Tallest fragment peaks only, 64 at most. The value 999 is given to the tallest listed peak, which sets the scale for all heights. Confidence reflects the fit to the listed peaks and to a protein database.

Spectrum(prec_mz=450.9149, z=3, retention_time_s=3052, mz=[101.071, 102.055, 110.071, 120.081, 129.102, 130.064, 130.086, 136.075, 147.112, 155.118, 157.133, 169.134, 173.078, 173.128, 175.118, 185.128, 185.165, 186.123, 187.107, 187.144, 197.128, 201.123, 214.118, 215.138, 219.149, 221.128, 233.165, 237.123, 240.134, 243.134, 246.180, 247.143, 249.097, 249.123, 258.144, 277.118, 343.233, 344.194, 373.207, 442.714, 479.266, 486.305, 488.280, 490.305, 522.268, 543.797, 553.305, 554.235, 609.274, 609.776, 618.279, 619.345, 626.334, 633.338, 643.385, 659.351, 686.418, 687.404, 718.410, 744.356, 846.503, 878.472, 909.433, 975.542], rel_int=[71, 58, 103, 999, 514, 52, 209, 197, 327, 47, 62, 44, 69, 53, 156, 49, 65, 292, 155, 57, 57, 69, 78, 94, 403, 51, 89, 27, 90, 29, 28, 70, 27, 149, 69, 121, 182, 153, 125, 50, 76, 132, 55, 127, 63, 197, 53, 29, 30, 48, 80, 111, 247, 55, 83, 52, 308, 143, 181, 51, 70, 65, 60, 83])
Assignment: VFEEKVEFPVK (prob. 99%)
Error: -0.2 ppm
Source protein: Dimethylargininase (100116388, A0A7M7LL68)
Order not fixed by the main ion series: none
Labelled peaks:
immonium E: 102.055
immonium F: 120.081
y1-H2O: 129.102
y1-NH3: 130.086
y1: 147.112
int PV-CO: 169.134
int PV: 197.128
a2: 219.149
int EK-H2O: 240.134
y2: 246.180
b2: 247.143
int FE-CO: 249.123
int EK: 258.144
int FE: 277.118
y3: 343.233
int FPV: 344.194
y8-H2O^2+: 479.266
y8^2+: 488.280
y4: 490.305
y9-H2O^2+: 543.797
y5: 619.345
y10^2+: 626.334
y6: 718.410
y7: 846.503
y8: 975.542

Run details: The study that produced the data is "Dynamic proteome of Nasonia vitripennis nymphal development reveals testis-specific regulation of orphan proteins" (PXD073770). Sample: Nasonia vitripennis. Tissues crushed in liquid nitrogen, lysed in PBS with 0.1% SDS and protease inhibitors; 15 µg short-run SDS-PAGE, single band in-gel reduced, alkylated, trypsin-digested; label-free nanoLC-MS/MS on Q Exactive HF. The proteins had been digested by trypsin. Run on Q Exactive HF.